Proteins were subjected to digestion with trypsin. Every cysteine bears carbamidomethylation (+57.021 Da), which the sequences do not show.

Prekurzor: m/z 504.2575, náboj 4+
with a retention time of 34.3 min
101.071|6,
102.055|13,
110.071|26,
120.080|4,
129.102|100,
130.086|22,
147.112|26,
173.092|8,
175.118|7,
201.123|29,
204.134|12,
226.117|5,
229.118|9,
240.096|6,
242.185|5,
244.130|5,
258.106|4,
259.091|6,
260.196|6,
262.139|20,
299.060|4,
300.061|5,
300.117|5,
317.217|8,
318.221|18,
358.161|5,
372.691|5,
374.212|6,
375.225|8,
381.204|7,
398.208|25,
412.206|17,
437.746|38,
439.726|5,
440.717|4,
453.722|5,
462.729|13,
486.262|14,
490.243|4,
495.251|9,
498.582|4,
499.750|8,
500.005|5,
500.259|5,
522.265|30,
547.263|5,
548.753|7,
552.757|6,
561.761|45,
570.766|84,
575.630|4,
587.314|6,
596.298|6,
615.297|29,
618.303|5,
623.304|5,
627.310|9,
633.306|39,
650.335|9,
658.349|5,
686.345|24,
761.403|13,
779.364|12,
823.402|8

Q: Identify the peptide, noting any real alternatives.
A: LSREEAHTTDLKEEIDK (near certain)

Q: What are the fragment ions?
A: 102.055 immonium E; 110.071 immonium H; 129.102 y1-H2O; 130.086 y1-NH3; 147.112 y1; 201.123 b2; 229.118 internal-DL; 242.185 internal-LK; 244.130 y2-H2O; 259.091 internal-EE; 262.139 y2; 358.161 internal-EID; 372.691 y6-NH3++; 375.225 y3; 381.204 y6++; 412.206 b7++; 437.746 y7++; 453.722 b8-H2O++; 462.729 b8++; 486.262 b4; 499.750 p-H2O++++; 500.005 p-H2O++++ isotope; 500.259 p-H2O++++ 2nd isotope; 547.263 b14+++; 561.761 b10-H2O++; 570.766 b10++; 618.303 b11-H2O++; 623.304 b16+++; 627.310 b11++; 633.306 y5; 658.349 a6; 686.345 b6; 761.403 y6; 823.402 b7

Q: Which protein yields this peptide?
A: Cortactin-binding protein 2 (Cttnbp2, B9EJA2, Mus musculus), residues 244 to 260.

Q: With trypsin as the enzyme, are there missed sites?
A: Missed cleavage count: 2; located after R3 and K12.